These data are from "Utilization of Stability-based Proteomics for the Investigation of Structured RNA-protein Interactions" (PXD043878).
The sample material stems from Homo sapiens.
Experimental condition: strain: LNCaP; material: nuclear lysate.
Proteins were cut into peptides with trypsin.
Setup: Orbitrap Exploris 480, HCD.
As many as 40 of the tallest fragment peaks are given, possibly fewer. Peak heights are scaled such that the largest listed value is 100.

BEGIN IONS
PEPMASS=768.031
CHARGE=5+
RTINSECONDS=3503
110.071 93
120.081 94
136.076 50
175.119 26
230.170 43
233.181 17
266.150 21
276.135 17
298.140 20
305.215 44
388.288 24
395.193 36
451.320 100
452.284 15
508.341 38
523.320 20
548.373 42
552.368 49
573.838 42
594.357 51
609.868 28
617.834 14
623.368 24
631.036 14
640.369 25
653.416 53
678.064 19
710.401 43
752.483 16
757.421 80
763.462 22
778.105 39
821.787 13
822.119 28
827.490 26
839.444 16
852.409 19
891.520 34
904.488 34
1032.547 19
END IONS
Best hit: (+304.21)-ALHPREPLPPIQQHIWNMLNPPAEVTTK(+304.21) [probable]
Modifications: a TMTpro tag on the N-terminus and a TMTpro tag on K28 | Calculated mass: 3835.1216 Da | Bond coverage: 13 of 27 | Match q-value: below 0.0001 | From protein: X-ray repair cross-complementing protein 5 (XRCC5, P13010) | Position in protein: 498-525 | Taxon: Homo sapiens
Peak labels: y1+ +K(+304.21) (451.32); y2+ +T (552.37); y3+ +T (653.42); y4+ +V (752.48); y8++ (573.84); b8++ (609.87); b11++ +PPI (763.46); b12++ +Q (827.49); b13++ +Q (891.52); b14+++ +H (640.37); b15+++ +I (678.06); b17+++ +WN (778.11); b18+++ +M (821.79); int PPA (266.15); int PAE (298.14); int PPAE (395.19); Imm-H (110.07); intact tag (305.22); b18+++ 13C (822.12)